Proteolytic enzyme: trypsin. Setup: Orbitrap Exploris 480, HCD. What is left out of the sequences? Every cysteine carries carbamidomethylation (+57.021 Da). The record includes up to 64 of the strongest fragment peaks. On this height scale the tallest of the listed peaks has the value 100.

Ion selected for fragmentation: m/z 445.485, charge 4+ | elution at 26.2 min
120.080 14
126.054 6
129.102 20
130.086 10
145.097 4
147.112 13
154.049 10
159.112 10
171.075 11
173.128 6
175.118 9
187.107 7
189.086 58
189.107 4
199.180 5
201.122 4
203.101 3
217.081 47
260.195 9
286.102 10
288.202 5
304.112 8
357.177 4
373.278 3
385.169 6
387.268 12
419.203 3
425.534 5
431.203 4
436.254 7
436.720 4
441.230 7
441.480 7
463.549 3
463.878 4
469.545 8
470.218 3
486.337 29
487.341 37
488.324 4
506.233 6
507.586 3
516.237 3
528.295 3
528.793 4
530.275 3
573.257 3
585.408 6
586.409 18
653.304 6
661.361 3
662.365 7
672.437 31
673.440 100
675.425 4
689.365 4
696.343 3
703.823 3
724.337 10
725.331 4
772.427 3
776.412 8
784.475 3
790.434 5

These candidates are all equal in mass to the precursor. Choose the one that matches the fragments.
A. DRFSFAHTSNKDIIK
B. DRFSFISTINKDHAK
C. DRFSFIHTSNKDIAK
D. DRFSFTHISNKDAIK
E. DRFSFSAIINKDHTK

It is A, DRFSFAHTSNKDIIK.

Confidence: secure, 99%
Annotated peaks:
m/z 129.102: y1-H2O
m/z 120.080: imm(F)
m/z 147.112: y1
m/z 130.086: y1-NH3
m/z 724.337: b6
m/z 260.195: y2
m/z 469.545: b12+++
m/z 441.480: precursor-NH3++++ isotope
m/z 441.230: precursor-NH3++++
m/z 506.233: b4
m/z 653.304: b5
m/z 431.203: b7++
m/z 528.793: y9++ isotope
m/z 703.823: b12++
m/z 528.295: y9++
m/z 373.278: y3
m/z 696.343: a6
m/z 573.257: b10-H2O++
m/z 516.237: b9-H2O++
m/z 419.203: b3